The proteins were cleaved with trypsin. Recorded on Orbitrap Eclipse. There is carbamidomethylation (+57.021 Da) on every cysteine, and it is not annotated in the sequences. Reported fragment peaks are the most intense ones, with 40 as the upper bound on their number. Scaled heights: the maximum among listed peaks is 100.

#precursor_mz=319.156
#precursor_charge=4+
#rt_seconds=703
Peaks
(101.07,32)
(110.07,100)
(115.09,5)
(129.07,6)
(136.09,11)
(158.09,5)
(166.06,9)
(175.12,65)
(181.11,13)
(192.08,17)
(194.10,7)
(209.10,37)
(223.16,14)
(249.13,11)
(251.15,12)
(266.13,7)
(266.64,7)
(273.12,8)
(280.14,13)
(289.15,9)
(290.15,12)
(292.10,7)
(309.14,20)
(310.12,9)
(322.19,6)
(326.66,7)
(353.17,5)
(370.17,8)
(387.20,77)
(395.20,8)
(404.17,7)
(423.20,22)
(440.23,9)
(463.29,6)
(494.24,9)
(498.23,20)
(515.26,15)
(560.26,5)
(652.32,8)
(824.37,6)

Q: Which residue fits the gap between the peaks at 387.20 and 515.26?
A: The difference is 128.06, which corresponds to glutamine (Q), residue mass 128.06.

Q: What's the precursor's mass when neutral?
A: A neutral mass of 1272.595 Da follows from (m/z − 1.00728) × 4.

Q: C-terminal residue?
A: The residue is arginine (R).

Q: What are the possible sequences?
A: GAAHLGDHQPDR, 0.99

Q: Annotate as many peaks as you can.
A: 110.07 is imm. H | 387.20 is y3 | 175.12 is y1 | 209.10 is internal AH | 101.07 is a2 | 423.20 is internal HLGD | 498.23 is y4-NH3 | 515.26 is y4 | 223.16 is internal HL-CO | 181.11 is internal AH-CO | 280.14 is internal AAH | 290.15 is y2 | 251.15 is internal HL | 249.13 is y4-H2O^2 | 310.12 is internal GDH | 370.17 is y3-NH3 | 652.32 is y5 | 273.12 is y2-NH3 | 404.17 is y7-NH3^2 | 326.66 is y5^2 | 194.10 is y3^2 | 266.13 is internal HQ | 129.07 is b2 | 322.19 is internal AHL | 824.37 is y7 | 158.09 is y1-NH3

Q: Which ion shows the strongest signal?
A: Ion: imm. H. m/z: 110.07. Corresponds to the immonium ion of histidine.

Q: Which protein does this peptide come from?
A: Rhoptry neck protein RON8 (RON8, S8F1T4), residues 366 to 377.

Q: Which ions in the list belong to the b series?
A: b2.

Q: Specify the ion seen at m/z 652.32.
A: m/z 652.32: y5, the last 5 residues (HQPDR), charge 1+.